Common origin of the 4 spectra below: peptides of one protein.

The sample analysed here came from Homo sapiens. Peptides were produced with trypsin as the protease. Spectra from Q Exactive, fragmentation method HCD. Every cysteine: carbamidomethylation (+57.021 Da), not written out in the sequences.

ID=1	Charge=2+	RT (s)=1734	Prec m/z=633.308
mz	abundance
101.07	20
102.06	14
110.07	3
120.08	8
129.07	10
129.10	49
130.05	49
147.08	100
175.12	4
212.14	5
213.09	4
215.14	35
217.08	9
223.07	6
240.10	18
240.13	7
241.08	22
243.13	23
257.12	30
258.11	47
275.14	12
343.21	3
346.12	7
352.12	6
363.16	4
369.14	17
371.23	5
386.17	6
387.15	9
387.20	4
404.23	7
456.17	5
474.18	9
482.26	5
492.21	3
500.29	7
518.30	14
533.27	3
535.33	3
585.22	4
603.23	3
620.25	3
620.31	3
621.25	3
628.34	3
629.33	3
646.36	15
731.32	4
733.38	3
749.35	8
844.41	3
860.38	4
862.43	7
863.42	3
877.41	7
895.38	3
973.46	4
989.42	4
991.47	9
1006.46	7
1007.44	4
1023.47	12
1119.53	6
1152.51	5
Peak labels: {"101.07": "imm. Q", "102.06": "imm. E", "120.08": "imm. F", "129.07": "y1-18", "130.05": "y1-17", "147.08": "y1", "215.14": "a2", "217.08": "int. SE", "243.13": "b2", "257.12": "y2-18", "258.11": "y2-17", "275.14": "y2", "346.12": "int. SEE", "371.23": "b3", "386.17": "y3-18", "387.15": "y3-17", "404.23": "int. KFQ", "474.18": "int. QSEE", "492.21": "int. FQSE", "500.29": "b4-18", "518.30": "b4", "533.27": "int. EKFQ", "603.23": "y5-17", "620.25": "y5", "628.34": "b5-18", "629.33": "b5-17", "646.36": "b5", "733.38": "b6", "862.43": "b7", "895.38": "y7", "973.46": "b8-18", "991.47": "b8", "1006.46": "y8-17", "1023.47": "y8", "1119.53": "b9", "1152.51": "y9"}
Ranking:
1. IEKFQSEEQQ, 0.99

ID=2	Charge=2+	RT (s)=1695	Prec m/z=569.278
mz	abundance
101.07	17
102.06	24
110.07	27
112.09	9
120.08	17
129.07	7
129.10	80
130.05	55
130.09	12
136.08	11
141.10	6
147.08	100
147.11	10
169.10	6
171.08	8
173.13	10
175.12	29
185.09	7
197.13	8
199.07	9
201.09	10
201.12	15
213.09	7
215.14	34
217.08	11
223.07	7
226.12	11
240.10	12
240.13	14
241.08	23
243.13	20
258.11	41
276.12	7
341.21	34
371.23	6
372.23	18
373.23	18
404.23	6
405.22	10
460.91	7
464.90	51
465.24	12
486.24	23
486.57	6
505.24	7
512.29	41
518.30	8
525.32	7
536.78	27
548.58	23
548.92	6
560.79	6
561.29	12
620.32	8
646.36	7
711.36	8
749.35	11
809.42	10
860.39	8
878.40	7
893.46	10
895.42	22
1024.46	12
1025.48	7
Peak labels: {"101.07": "imm. Q", "102.06": "imm. E", "120.08": "imm. F", "129.07": "y1-18", "130.05": "y1-17", "147.08": "y1", "215.14": "a2", "243.13": "b2", "258.11": "y2-18", "276.12": "y2", "371.23": "b3", "404.23": "int. KFQ", "518.30": "b4", "646.36": "b5", "878.40": "y7-17", "895.42": "y7", "1024.46": "y8"}
Ranking:
1. IEKFQSEEQ, 0.99

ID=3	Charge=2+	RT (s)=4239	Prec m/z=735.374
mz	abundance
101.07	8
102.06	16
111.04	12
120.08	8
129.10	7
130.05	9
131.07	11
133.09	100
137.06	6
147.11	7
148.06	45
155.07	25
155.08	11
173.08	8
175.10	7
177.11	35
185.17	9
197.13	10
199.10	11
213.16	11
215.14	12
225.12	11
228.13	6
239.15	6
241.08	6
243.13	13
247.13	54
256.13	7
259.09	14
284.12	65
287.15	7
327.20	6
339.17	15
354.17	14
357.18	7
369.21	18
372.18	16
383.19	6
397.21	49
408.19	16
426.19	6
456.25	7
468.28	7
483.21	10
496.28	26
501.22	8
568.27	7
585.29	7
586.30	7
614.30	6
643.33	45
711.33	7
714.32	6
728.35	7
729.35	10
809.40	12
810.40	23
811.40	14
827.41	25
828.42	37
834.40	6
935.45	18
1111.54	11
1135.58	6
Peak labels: {"102.06": "a1", "130.05": "y1-18", "148.06": "y1", "215.14": "a2", "225.12": "b2-18", "243.13": "b2", "247.13": "y2", "284.12": "int. PGE", "327.20": "int. LNV", "339.17": "int. ELN-18", "354.17": "b3-18", "357.18": "int. ELN", "372.18": "b3", "383.19": "int. VPGE", "397.21": "int. PGEI", "456.25": "int. ELNV", "483.21": "b4-18", "496.28": "int. PGEIV", "501.22": "b4", "614.30": "b5", "643.33": "y6", "728.35": "b6", "809.40": "b7-18", "827.41": "b7"}
Ranking:
1. ELEELNVPGEIVE, 0.99

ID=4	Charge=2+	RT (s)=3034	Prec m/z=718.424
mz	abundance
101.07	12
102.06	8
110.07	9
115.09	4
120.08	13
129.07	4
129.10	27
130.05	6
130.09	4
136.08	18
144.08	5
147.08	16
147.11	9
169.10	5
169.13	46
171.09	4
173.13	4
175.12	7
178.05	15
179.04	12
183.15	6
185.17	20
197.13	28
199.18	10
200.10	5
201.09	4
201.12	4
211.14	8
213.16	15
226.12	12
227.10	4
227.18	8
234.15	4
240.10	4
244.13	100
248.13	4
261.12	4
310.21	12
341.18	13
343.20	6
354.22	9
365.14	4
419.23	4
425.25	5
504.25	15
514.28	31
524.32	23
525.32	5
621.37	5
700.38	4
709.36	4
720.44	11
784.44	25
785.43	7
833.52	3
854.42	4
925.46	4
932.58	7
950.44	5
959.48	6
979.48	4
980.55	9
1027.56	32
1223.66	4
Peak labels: {"101.07": "imm. Q", "129.07": "y1-18", "130.05": "y1-17", "136.08": "imm. Y", "147.08": "y1", "185.17": "a2", "213.16": "b2", "226.12": "y2-18", "227.10": "y2-17", "244.13": "y2", "310.21": "b3", "354.22": "int. PQK", "425.25": "int. PQKA", "504.25": "y4", "514.28": "y9^2+", "524.32": "int. PQKAV", "621.37": "int. PVPQKA", "785.43": "y7-17", "833.52": "b8", "932.58": "b9", "1027.56": "y9"}
Ranking:
1. VLPVPQKAVPYPQ, 0.99

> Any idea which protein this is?
Beta-casein (CSN2, P02666, Bos taurus).

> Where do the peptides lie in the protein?
ELEELNVPGEIVE (17-29), IEKFQSEEQ (45-53), IEKFQSEEQQ (45-54), VLPVPQKAVPYPQ (185-197).

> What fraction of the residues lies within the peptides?
36 of 224 residues, which is 16%.